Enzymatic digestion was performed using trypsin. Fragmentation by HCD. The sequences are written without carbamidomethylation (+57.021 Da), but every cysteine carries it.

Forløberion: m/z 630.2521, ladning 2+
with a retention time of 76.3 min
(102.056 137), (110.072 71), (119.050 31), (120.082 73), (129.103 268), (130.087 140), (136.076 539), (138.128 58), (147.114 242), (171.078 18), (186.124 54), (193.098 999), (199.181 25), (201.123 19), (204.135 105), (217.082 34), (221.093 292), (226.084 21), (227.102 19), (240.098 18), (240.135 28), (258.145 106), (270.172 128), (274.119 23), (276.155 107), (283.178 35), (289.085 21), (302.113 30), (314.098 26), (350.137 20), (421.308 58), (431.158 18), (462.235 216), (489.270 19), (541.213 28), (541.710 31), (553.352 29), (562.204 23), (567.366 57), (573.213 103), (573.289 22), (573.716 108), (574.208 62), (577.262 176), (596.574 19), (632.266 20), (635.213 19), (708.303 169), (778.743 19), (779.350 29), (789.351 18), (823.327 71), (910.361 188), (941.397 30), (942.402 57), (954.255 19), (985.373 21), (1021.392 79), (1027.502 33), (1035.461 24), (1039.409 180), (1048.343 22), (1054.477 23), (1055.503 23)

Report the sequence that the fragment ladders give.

The precursor ion at m/z 630.2521 carries charge 2+, so its neutral mass is 1258.490 Da.

y series, reading in from the C-terminus, initial value water plus a proton (19.018):
y1 147.114: +128.096 = K
y2 276.155: +129.041 = E
y3 462.235: +186.080 = W
y4 577.262: +115.027 = perhaps D
y5 708.303: +131.041 = M
y6 823.327: +115.024 = D
y7 910.361: +87.034 = S
y8 1039.409: +129.048 = E
Last y ion to whole peptide (MH+): 220.09 = a gap that fits G + Y (order open)

b ions, from the N-terminus, starting at a proton (1.007):
b2 221.093: +220.086 = a gap that fits G + Y (order open)
b3 350.137: +129.044 = E

Result: [220.086]ESDM[115.027]WEK, incomplete where a mass is shown.

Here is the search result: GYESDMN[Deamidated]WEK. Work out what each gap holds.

220.086 Da is GY, whose residues add up to 220.085.
115.027 Da is N[Deamidated], whose residues add up to 115.027.
Whole peptide: calculated 1258.481 Da, measured 1258.490.

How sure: 0.99
Marked peaks: 102.06: imm E, 129.10: y1-H2O, 130.09: y1-NH3, 136.08: imm Y, 147.11: y1, 193.10: a2, 217.08: int(ES), 221.09: b2, 258.15: y2-H2O, 274.12: int(N[Deamidated]W-CO), 276.16: y2, 302.11: int(N[Deamidated]W), 350.14: b3, 431.16: int(N[Deamidated]WE), 462.24: y3, 577.26: y4, 708.30: y5, 823.33: y6, 910.36: y7, 1021.39: y8-H2O, 1039.41: y8